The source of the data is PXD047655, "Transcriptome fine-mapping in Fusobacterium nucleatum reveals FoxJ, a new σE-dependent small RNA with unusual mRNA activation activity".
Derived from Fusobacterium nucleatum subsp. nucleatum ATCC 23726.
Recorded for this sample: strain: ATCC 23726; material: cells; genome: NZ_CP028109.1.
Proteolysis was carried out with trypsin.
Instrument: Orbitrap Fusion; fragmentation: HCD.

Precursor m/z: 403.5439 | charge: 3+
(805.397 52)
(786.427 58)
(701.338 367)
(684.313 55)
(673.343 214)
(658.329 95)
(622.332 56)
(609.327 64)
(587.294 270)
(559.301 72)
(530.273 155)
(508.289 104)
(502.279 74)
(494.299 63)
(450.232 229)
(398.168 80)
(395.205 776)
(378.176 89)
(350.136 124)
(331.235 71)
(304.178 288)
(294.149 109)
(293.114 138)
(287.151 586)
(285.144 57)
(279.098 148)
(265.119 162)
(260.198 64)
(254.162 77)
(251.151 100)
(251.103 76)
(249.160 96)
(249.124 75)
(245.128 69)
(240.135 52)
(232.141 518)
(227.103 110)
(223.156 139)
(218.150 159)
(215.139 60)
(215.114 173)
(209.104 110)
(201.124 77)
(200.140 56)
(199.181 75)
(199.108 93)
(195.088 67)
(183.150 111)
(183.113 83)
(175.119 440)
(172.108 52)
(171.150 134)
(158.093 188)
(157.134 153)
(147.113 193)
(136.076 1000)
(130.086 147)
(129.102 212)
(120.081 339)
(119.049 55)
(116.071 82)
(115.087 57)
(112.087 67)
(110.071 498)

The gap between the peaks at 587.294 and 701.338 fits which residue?
The gap comes to 114.044. The residue that fits is asparagine (N), residue mass 114.043.

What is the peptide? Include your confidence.
#1 FRPEGNIYGR [secure]

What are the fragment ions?
112.087 = immonium R-NH3, 120.081 = immonium F, 136.076 = immonium Y, 158.093 = y1-NH3, 175.119 = y1, 199.108 = int PE-CO, 215.114 = y2-NH3, 227.103 = int PE, 232.141 = y2, 254.162 = int RP, 285.144 = b5-H2O++, 287.151 = b2-NH3, 294.149 = b5++, 304.178 = b2, 378.176 = y3-NH3, 395.205 = y3, 398.168 = int PEGN, 502.279 = a4, 508.289 = y4, 530.273 = b4, 559.301 = a5, 587.294 = b5, 622.332 = y5, 673.343 = a6, 684.313 = b6-NH3, 701.338 = b6